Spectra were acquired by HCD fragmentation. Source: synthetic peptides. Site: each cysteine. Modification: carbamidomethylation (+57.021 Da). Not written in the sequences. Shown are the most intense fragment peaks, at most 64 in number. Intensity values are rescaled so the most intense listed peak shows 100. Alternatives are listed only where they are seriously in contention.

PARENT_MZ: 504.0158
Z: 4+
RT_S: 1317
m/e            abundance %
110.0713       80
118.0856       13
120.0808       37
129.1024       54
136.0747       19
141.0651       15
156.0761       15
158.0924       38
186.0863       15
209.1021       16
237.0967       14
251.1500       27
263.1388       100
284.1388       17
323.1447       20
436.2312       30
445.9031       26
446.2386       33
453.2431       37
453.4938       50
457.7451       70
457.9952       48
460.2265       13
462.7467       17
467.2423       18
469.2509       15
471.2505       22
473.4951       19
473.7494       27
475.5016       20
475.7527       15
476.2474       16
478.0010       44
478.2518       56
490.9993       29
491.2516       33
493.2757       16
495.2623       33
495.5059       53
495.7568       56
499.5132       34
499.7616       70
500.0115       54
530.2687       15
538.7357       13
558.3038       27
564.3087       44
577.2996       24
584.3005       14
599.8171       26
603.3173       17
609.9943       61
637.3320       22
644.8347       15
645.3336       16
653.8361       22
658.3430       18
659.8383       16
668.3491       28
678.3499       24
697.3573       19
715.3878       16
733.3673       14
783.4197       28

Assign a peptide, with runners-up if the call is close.
NAHLIEHQRVHTGEKPF (99%)

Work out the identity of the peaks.
ion	m/z
y2	263.14
y5	577.30
y8++	457.75
y14+++	564.31
y15+++	609.99
y16++++	475.50
b2	186.09
b3	323.14
b4	436.23
b6	678.35
b10++	599.82
b11++	668.35
b11+++	445.90
b15+++	584.30
b11-NH3++	659.84
a2	158.09
p-H2O++++	499.51
p-NH3++++	499.76
internal-HLIE	493.28
immonium H	110.07
immonium F	120.08
b11+++ iso1	446.24
y16++++ iso1	475.75
p-NH3++++ iso1	500.01